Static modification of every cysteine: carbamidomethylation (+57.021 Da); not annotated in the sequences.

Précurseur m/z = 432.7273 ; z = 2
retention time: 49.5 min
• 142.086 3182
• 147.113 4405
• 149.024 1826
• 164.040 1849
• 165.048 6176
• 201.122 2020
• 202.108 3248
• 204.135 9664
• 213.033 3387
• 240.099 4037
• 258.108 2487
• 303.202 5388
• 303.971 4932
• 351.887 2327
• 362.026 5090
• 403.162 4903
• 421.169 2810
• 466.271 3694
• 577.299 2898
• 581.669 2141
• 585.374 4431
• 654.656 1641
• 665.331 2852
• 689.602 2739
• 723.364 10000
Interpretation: (ac)-VEQYVGK [very strong]
Mods: acetylation on the N-terminus | Error: +1.3 ppm | Intensity explained: 48% | Backbone bonds with an ion: 5 of 6 | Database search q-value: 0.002 | Organism: Danio rerio | Neutral mass: 863.440 Da | Order not shown by the fragments: E2-Q3
What each peak is:
142.086 → b1
147.113 → y1
204.135 → y2
303.202 → y3
403.162 → int EQY-18
421.169 → int EQY
466.271 → y4
577.299 → y5-17
723.364 → y6

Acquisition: Taxon: Danio rerio. Sample details: material: photoreceptor outer segments (retina); genotype: bbs1 knockout; time: adult, 5 months; extract: sucrose gradient enriched outer segments. The protease used was trypsin. Acquired on Q Exactive HF with HCD.